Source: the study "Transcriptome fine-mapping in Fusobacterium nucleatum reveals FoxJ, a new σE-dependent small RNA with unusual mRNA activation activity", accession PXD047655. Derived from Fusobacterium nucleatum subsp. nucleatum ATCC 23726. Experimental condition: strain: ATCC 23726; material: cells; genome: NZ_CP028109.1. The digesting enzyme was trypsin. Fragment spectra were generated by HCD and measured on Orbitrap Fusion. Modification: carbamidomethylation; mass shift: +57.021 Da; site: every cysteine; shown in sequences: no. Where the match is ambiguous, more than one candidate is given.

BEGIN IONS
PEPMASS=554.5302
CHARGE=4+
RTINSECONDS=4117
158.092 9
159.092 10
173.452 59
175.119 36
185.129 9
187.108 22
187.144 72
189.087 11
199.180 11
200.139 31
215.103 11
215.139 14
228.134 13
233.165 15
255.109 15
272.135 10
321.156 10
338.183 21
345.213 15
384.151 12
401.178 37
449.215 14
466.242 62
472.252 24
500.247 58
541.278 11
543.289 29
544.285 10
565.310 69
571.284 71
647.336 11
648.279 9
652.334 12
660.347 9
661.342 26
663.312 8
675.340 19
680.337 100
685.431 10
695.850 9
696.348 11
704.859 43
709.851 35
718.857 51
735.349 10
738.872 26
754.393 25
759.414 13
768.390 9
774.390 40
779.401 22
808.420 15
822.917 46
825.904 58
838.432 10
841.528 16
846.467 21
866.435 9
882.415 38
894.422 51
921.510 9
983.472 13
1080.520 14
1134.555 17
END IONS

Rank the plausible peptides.
DREVAPAWRPNGSVDVQYR
ID confidence: 99%
Could also be: n/a

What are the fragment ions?
y1-NH3 158.092
imm W 159.092
y1 175.119
int SV 187.108
int VQ-CO 200.139
int VD 215.103
int VQ 228.134
b2-NH3 255.109
b2 272.135
y2-NH3 321.156
y2 338.183
b3-NH3 384.151
b3 401.178
y3-NH3 449.215
y3 466.242
a4 472.252
b4 500.247
b9 2+ 541.278
a5 543.289
y4 565.310
b5 571.284
y5-NH3 663.312
b12 2+ 675.340
y5 680.337
b13-H2O 2+ 709.851
b13 2+ 718.857
y12 2+ 738.872
b14 2+ 768.390
y13 2+ 774.390
y6 779.401
y14 2+ 822.917
b15 2+ 825.904
y7 866.435
y10 1134.555